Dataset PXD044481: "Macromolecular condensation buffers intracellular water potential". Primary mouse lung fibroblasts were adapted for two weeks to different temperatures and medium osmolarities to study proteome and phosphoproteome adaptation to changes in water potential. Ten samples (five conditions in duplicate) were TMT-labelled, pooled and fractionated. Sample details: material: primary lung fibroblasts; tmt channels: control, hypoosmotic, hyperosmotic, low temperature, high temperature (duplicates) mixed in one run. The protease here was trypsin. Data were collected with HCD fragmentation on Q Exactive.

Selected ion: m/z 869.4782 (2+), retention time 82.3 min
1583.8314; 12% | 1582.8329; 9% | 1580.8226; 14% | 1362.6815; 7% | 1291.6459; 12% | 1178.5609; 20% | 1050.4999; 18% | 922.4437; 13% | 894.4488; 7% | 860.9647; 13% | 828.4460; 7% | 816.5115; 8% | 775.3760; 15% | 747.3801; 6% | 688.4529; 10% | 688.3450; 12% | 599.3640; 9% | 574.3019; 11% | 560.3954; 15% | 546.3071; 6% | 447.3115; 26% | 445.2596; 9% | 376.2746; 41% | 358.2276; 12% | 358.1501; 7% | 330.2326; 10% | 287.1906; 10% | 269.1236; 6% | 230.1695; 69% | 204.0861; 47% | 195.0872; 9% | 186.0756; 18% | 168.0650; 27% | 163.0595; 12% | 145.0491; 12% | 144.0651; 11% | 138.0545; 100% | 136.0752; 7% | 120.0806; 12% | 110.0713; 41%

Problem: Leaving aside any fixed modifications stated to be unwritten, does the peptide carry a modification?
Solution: Yes, the following: a TMT 6/10/11-plex tag on the N-terminus and a TMT 6/10/11-plex tag on K12.

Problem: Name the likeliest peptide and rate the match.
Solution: (+229.16)-GASENSFQQLAK(+229.16)
How sure: 0.99
Competing matches: nothing close

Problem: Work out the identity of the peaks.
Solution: imm. F = 120.0806; tag ion = 230.1695; b1 = 287.1906; a2 = 330.2326; b2 = 358.2276; y1 = 376.2746; b3 = 445.2596; y2 = 447.3115; a4 = 546.3071; y3 = 560.3954; b4 = 574.3019; b5 = 688.3450; y4 = 688.4529; a6 = 747.3801; b6 = 775.3760; y5 = 816.5115; precursor-NH3(2+) = 860.9647; a7 = 894.4488; b7 = 922.4437; b8 = 1050.4999; b9 = 1178.5609; b10 = 1291.6459; b11 = 1362.6815

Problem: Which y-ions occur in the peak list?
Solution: y1, y2, y3, y4 and y5.